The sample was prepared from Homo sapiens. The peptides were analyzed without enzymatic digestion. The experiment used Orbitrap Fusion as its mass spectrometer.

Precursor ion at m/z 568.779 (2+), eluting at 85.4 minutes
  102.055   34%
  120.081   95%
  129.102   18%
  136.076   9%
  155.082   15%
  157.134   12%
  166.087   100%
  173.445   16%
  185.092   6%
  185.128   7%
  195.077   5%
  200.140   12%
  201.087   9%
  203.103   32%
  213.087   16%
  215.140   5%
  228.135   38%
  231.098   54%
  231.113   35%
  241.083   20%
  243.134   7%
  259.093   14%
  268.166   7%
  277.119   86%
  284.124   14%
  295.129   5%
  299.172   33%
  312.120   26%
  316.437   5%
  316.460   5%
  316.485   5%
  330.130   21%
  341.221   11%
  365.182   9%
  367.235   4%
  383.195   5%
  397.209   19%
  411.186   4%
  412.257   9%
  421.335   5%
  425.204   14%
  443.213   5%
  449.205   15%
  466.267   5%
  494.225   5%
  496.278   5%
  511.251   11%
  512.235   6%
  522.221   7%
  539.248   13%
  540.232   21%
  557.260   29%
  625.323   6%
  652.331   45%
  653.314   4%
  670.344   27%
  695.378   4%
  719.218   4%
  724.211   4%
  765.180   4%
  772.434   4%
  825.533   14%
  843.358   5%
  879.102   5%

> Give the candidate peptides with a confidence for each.
EEALNLATEF, near certain, 99%

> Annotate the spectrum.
{"166.087": "y1 +F", "295.129": "y2 +E", "259.093": "b2 +EE", "330.130": "b3 +A", "443.213": "b4 +L", "557.260": "b5 +N", "670.344": "b6 +L", "277.119": "y2-H2O", "449.205": "y4-H2O", "241.083": "b2-H2O", "312.120": "b3-H2O", "425.204": "b4-H2O", "539.248": "b5-H2O", "540.232": "b5-NH3", "652.331": "b6-H2O", "653.314": "b6-NH3", "102.055": "a1", "231.098": "a2", "157.134": "int(AL-CO)", "185.128": "int(AL)", "200.140": "int(LN-CO)", "201.087": "int(EA)", "228.135": "int(LN)", "299.172": "int(ALN)", "341.221": "int(LNL)", "412.257": "int(ALNL)", "120.081": "immonium F"}

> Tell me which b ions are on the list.
b2, b3, b4, b5 and b6.

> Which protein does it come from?
Microtubule-actin cross-linking factor 1, isoforms 6/7 (MACF1, O94854), residues 2565 to 2574.

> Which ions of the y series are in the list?
y1 and y2.